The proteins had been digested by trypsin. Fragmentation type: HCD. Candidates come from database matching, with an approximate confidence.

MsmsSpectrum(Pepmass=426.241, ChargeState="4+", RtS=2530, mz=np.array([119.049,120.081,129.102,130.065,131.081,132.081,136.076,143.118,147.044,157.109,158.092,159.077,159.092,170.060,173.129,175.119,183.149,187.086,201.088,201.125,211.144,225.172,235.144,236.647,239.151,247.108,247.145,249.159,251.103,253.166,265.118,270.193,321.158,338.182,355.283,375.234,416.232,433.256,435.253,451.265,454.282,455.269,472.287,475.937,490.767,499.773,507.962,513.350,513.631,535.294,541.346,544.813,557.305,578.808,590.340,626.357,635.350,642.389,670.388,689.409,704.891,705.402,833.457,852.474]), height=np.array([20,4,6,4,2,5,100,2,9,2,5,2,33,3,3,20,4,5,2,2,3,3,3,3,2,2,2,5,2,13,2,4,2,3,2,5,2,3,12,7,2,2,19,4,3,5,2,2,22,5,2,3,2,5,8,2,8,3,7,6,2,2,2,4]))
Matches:
#1 YLRLSAEYVRLYR (confidence 0.99)
Mods: none; Calculated monoisotopic mass: 1700.9362 Da
Peak labels: 136.076 Y immonium, 513.631 y12³⁺, 175.119 y1, 435.253 y6²⁺, 635.350 y10²⁺, 590.340 y4-NH3, 451.265 y3, 689.409 y5-NH3, 158.092 y1-NH3, 535.294 y8²⁺, 249.159 a2, 578.808 y9²⁺, 499.773 y7²⁺, 270.193 internal LR, 852.474 y6-NH3, 475.937 y11³⁺, 433.256 b3, 338.182 y2, 173.129 internal LS-CO, 490.767 y7-H2O²⁺, 131.081 internal SA-CO, 159.077 internal SA, 704.891 y11-NH3²⁺, 157.109 y1-H2O, 416.232 b3-NH3, 833.457 b7, 201.125 internal LS, 321.158 y2-NH3, 201.088 internal AE